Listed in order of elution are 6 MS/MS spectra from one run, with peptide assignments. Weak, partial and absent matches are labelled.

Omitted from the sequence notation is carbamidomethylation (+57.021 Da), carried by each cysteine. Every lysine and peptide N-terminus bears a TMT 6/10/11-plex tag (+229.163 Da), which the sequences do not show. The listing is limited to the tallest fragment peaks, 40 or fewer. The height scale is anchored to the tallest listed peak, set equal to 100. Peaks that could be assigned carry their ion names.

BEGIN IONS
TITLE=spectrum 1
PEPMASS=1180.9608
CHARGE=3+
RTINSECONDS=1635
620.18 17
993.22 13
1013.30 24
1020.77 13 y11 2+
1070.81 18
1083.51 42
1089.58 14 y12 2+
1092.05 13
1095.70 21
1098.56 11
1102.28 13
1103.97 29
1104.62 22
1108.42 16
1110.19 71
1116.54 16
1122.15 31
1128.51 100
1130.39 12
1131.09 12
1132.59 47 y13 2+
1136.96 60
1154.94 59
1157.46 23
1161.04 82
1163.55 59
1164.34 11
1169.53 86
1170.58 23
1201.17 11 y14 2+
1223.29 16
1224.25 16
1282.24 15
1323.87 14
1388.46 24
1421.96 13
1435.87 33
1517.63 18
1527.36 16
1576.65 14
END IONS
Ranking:
#1 FPWS(+79.97)LSLHSHQS(+79.97)VHTGKKPYK	15%
#2 FPWS(+79.97)LSLHSHQSVHT(+79.97)GKKPYK	10%
#3 FPWSLS(+79.97)LHSHQS(+79.97)VHTGKKPYK	10%
#4 FPWSLS(+79.97)LHSHQSVHT(+79.97)GKKPYK	10%
Same sequence; the site is what is uncertain.

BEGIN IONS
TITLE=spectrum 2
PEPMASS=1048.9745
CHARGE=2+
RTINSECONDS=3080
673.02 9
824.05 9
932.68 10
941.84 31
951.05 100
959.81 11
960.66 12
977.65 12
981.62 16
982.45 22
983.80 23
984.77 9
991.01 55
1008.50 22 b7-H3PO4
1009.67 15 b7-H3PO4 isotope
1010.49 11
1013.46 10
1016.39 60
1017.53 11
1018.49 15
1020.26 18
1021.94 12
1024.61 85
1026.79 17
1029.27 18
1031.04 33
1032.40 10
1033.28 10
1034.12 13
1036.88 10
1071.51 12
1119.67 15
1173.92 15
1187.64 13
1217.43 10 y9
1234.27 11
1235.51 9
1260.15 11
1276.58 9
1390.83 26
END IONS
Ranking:
#1 QTS(+79.97)SS(+79.97)PEGCGVEIK	20%
#2 QTSS(+79.97)S(+79.97)PEGCGVEIK	20%
#3 QT(+79.97)SSS(+79.97)PEGCGVEIK	10%
#4 MRSYGVSAPGS(+79.97)LSCCR	5%

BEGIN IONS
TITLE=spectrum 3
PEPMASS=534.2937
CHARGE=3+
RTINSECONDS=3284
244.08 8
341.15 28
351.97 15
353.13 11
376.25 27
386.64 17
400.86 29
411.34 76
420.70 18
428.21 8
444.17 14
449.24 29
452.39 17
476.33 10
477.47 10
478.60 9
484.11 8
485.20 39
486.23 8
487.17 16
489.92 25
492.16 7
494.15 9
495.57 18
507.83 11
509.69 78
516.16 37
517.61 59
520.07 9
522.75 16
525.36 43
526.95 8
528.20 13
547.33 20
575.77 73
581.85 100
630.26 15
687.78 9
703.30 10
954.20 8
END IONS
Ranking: no peptide assigned

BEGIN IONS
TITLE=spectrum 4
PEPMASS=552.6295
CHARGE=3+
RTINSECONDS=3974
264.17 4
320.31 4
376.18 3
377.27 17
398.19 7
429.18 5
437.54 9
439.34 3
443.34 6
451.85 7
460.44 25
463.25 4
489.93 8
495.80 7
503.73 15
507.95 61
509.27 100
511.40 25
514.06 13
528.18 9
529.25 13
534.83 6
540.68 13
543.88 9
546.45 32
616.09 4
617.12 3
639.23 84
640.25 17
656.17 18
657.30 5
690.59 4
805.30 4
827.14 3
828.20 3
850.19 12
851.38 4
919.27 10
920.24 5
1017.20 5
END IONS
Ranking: none found

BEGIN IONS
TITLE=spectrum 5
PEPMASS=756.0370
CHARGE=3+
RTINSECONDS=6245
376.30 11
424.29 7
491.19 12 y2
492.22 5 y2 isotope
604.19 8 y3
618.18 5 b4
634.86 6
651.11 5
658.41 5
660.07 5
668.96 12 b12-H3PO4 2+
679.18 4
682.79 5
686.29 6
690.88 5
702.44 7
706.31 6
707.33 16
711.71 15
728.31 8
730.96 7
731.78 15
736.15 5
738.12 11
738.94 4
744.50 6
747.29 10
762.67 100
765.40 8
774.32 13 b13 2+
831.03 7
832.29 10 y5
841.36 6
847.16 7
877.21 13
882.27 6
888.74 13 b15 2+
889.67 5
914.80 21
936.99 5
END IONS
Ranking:
#1 SSITSAASSMDS(+79.97)LDIDK	30%
#2 SSITSAASS(+79.97)MDSLDIDK	30%
#3 SSITSAAS(+79.97)SMDSLDIDK	20%
Same sequence; the site is what is uncertain.

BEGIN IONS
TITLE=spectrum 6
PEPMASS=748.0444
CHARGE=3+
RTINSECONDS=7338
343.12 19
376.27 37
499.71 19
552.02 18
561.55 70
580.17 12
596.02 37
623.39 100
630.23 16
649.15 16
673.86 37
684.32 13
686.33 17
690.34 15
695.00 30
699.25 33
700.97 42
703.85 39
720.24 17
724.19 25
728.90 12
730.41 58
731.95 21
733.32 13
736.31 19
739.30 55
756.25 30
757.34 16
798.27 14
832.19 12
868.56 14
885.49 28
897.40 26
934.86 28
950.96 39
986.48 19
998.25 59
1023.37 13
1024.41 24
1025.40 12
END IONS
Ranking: no peptide assigned

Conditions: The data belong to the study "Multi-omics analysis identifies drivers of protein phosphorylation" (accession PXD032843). organism=Mus musculus. The study asks which genetic factors drive protein phosphorylation across genetically diverse mice. Heart, kidney and liver from one male and one female mouse of each of 58 Collaborative Cross strains were profiled for proteins, phosphopeptides and transcripts. Phosphorylation QTL were mapped and mediation analysis identified kinases and other regulators. Each run is a TMT multiplex of many mice. Conditions of this sample: strain: Collaborative Cross strains (mixed in multiplex); material: liver; treatment: fasted 6 hours; extract: Fe-NTA phosphopeptide enrichment; multiplexed samples: male and female mice of 58 Collaborative Cross strains plus pooled reference. Proteins were cut into peptides with trypsin. Fragmentation was done with CID. Low-resolution MS/MS; allow 0.5 m/z on fragment masses.